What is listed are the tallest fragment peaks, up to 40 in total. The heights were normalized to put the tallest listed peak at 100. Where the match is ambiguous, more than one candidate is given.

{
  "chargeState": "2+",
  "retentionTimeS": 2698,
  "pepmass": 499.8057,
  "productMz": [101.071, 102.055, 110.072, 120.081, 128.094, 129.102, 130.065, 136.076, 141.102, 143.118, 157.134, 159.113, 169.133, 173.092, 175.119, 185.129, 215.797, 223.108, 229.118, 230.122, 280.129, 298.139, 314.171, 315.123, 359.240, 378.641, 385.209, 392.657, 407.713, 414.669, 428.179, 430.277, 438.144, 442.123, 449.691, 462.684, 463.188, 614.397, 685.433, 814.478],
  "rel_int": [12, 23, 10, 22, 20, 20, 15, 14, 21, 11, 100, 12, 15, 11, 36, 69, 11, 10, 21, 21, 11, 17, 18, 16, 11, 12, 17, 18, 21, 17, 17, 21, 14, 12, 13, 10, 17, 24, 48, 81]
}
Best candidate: AIEAIAAALR
Assignment confidence: almost certain, 99%
Modified residues: none
Molecular formula: C44H79N13O13
Calculated monoisotopic mass: 997.5920 Da
Mass error: +4.8 ppm
Bonds covered: 6 of 9
Protein: cysteine-S-conjugate beta-lyase (Rv0075, O53620)
Labelled peaks:
175.119  y1
359.240  y3
430.277  y4
614.397  y6
685.433  y7
814.478  y8
185.129  b2
314.171  b3
385.209  b4
157.134  a2
102.055  Imm-E

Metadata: The study covers Homo sapiens and Mycobacterium tuberculosis H37Rv. Sample conditions: material: exhaled breath condensate; extract: total protein, trypsin digest. The proteins underwent trypsin digestion. The instrument was Q Exactive HF-X.